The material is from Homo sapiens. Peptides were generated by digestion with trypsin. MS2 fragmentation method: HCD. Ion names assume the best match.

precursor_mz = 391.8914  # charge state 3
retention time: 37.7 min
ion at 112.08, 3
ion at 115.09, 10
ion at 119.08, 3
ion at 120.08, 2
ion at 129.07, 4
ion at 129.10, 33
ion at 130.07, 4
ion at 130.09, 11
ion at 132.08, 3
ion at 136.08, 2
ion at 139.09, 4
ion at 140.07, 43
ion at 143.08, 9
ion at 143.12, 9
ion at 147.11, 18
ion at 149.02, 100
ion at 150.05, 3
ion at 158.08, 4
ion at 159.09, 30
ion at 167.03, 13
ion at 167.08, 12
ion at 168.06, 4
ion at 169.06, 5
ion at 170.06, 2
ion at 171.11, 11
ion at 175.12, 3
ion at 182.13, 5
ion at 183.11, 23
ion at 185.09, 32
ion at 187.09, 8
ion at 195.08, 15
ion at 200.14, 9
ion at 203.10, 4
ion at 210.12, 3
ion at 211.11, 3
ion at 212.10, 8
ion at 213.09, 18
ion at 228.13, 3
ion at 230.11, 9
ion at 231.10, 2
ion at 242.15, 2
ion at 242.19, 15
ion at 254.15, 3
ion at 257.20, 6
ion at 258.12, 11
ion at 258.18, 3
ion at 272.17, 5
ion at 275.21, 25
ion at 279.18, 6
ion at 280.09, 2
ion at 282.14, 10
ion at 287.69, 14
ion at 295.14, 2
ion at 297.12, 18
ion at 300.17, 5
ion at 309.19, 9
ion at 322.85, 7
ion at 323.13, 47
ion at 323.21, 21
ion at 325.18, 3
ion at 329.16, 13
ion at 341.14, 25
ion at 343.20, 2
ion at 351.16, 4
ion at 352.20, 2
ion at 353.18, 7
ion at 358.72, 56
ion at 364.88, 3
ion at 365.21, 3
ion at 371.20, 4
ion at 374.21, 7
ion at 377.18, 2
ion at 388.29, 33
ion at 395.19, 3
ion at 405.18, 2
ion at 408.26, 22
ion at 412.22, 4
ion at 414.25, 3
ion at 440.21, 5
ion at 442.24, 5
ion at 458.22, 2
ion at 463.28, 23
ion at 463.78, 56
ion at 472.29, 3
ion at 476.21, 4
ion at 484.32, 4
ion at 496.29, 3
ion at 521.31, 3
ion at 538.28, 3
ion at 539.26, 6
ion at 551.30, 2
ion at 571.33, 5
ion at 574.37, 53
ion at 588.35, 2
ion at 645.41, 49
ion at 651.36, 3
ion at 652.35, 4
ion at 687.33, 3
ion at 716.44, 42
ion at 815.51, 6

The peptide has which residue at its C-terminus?
Residue: lysine (K).

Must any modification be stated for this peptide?
No.

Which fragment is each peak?
147.11: y1 +K, 275.21: y2 +K, 388.29: y3 +L, 574.37: y4 +W, 287.69: y4^2+, 645.41: y5 +A, 323.21: y5^2+, 716.44: y6 +A, 358.72: y6^2+, 815.51: y7 +V, 408.26: y7^2+, 472.29: y8^2+ +Q, 231.10: b2 +ET, 458.22: b4 +QV, 129.10: y1-H2O, 130.09: y1-NH3, 257.20: y2-H2O, 258.18: y2-NH3, 279.18: y4-NH3^2+, 463.78: y8-NH3^2+, 213.09: b2-H2O, 341.14: b3-H2O, 440.21: b4-H2O, 203.10: a2, 115.09: internal AA-CO, 143.08: internal AA, 143.12: internal VA-CO, 171.11: internal VA, 200.14: internal QV-CO, 228.13: internal QV, 242.15: internal VAA, 242.19: internal LK, 258.12: internal AW, 272.17: internal WL-CO, 300.17: internal WL, 329.16: internal AAW, 371.20: internal AWL, 442.24: internal AAWL, 159.09: imm(W)

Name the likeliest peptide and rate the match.
ETQVAAWLKK
ID confidence: 99%
Runners-up: n/a

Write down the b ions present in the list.
b2 and b4.

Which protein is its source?
HAUS augmin-like complex subunit 1 (HAUS1, Q96CS2), residues 8 to 17.

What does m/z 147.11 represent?
m/z 147.11 is assigned as y1, that is, the last residue (K), charge 1+.

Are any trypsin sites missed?
The chain stayed uncut after K9, which makes 1.